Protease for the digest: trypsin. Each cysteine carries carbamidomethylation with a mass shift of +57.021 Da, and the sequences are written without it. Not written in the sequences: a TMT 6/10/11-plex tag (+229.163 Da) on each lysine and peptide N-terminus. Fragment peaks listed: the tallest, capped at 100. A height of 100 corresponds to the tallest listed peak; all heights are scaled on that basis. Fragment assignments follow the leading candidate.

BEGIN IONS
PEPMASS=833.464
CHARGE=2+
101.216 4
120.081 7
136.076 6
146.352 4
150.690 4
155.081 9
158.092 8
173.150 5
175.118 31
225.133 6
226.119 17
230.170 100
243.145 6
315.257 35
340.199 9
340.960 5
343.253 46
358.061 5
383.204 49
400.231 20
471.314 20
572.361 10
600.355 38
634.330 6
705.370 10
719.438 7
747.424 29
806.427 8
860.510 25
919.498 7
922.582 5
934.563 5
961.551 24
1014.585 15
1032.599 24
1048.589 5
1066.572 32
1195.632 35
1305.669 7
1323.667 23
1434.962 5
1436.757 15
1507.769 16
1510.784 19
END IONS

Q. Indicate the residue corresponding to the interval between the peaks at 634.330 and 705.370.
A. gap=71.040; residue=alanine (A); residue mass=71.037

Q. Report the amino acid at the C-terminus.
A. R, arginine.

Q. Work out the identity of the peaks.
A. y1 at 175.118, y4 at 400.231, y6 at 634.330, y7 at 705.370, y8 at 806.427, y9 at 919.498, y10 at 1066.572, y12 at 1323.667, b1 at 343.253, b2 at 471.314, b3 at 600.355, b4 at 747.424, b5 at 860.510, b6 at 961.551, b7 at 1032.599, b8 at 1195.632, y1-NH3 at 158.092, y4-NH3 at 383.204, y12-H2O at 1305.669, b7-H2O at 1014.585, a1 at 315.257, a3 at 572.361, internal PG at 155.081, internal APG at 226.119, immonium F at 120.081, immonium Y at 136.076, tag ion at 230.170

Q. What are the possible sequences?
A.
  LQEFLTAYAPGAR 0.99

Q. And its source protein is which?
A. Microtubule-associated serine/threonine-protein kinase 3 (MAST3, O60307), residues 191 to 203.